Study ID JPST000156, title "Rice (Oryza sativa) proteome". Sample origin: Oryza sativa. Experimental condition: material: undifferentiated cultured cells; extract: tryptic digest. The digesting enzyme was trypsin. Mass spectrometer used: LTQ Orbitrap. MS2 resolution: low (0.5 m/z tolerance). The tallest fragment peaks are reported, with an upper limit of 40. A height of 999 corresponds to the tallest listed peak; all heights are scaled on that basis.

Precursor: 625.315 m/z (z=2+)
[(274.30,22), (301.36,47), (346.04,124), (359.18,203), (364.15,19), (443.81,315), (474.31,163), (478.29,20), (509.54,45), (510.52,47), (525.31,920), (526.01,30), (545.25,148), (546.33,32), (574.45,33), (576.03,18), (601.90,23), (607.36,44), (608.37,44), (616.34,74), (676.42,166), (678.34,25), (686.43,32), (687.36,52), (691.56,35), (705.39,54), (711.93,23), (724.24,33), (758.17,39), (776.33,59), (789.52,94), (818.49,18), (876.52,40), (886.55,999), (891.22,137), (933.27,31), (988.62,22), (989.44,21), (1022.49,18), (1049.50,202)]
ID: VTYPIMADPSR
Estimated confidence: very high, 99%
Formula: C55H88N14O17S; Calculated mass: 1248.6173 Da; Intensity explained: 85%; Bonds covered: 8 of 10; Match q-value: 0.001; Source protein: 1-Cys peroxiredoxin A (Os07g0638300, P0C5C9); Organism: Oryza sativa; Measured neutral mass: 1248.615 Da; Residues the ladder does not order: V1-T2, S10-R11
Matched peaks:
ion	m/z
y8	886.55
y9++	525.31
y8++	443.81
y3	359.18
y9	1049.50
y6	676.42
y4	474.31
y5	545.25
b8	891.22
b3-H2O	346.04
y7	789.52
precursor-H2O++	616.34
b7	776.33
b6	705.39
b6-H2O	687.36
b5	574.45
b9	988.62
b3	364.15